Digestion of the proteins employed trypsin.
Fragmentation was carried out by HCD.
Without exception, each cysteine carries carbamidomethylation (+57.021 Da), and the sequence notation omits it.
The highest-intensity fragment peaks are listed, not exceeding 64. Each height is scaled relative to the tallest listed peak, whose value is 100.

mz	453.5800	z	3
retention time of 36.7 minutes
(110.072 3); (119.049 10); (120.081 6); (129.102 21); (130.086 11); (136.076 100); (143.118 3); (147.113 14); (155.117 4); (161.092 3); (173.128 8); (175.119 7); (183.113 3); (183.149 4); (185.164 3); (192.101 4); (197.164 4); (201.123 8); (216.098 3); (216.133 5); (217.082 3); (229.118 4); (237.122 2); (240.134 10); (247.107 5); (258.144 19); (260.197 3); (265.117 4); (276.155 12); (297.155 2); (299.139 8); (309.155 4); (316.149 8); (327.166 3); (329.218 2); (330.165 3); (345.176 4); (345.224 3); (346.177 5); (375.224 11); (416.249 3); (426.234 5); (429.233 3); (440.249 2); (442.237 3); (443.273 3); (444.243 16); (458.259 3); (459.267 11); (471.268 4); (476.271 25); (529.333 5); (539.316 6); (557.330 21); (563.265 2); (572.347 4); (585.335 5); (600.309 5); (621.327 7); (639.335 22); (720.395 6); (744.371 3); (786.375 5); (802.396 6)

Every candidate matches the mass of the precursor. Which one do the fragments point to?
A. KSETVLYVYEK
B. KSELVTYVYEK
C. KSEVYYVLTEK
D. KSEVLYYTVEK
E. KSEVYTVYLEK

KSEVLYYTVEK (D).

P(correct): 99%
Peak identities: 129.102: y1-H2O; 130.086: y1-NH3; 136.076: imm(Y); 147.113: y1; 173.128: internal TV-CO; 183.113: internal TV-H2O; 201.123: internal TV; 216.133: b2; 217.082: internal SE; 229.118: internal EV; 237.122: internal YT-CO; 247.107: internal YT-H2O; 258.144: y2-H2O; 265.117: internal YT; 276.155: y2; 316.149: internal SEV; 327.166: b3-H2O; 330.165: internal TVE; 345.176: b3; 375.224: y3; 416.249: a4; 426.234: b4-H2O; 429.233: internal SEVL; 442.237: b7++; 444.243: b4; 458.259: y4-H2O; 476.271: y4; 529.333: a5; 539.316: b5-H2O; 557.330: b5; 621.327: y5-H2O; 639.335: y5; 720.395: b6; 802.396: y6